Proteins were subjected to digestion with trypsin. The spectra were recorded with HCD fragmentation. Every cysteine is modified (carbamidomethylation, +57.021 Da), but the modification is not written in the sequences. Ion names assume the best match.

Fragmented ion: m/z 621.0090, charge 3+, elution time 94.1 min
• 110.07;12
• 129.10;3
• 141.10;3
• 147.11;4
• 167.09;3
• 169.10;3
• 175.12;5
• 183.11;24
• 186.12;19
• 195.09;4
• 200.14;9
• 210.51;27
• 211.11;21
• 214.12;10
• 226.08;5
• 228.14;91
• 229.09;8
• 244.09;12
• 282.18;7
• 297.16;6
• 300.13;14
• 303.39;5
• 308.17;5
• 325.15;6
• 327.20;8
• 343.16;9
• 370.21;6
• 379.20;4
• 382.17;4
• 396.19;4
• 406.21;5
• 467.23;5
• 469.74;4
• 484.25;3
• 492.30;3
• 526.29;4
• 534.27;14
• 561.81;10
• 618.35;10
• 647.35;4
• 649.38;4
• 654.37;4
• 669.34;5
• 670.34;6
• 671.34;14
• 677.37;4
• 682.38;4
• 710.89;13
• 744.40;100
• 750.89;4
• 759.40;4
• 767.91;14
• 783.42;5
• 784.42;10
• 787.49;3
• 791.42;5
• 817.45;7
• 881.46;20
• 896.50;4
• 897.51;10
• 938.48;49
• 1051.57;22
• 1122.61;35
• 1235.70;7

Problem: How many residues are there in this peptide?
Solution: Its length is 20 residues.

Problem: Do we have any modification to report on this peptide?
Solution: No, none.

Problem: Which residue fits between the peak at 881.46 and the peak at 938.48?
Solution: Taking the difference yields 57.02, in agreement with glycine (G), residue mass 57.02.

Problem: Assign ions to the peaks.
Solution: 110.07 imm. H, 167.09 internal GH-CO, 175.12 y1, 186.12 internal NV-CO, 195.09 internal GH, 200.14 a2, 211.11 b2-NH3, 214.12 internal NV, 228.14 b2, 229.09 internal NGG, 300.13 internal NGGA, 308.17 internal LGH, 327.20 b3, 406.21 y4, 469.74 y10^2+, 526.29 y11^2+, 534.27 y6, 561.81 y12^2+, 618.35 y13^2+, 647.35 y7, 682.38 y15^2+, 710.89 y16^2+, 744.40 y8, 759.40 y17-NH3^2+, 767.91 y17^2+, 817.45 y18^2+, 881.46 y9, 938.48 y10, 1051.57 y11, 1122.61 y12, 1235.70 y13

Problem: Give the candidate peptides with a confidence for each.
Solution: LNVNGGAIALGHPLGASGSR, probability 0.99

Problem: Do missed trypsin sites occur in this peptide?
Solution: Zero.

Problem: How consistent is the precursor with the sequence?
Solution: Using the theoretical m/z of 621.0061, one obtains an error of +4.6 ppm.

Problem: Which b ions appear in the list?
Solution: b2 and b3.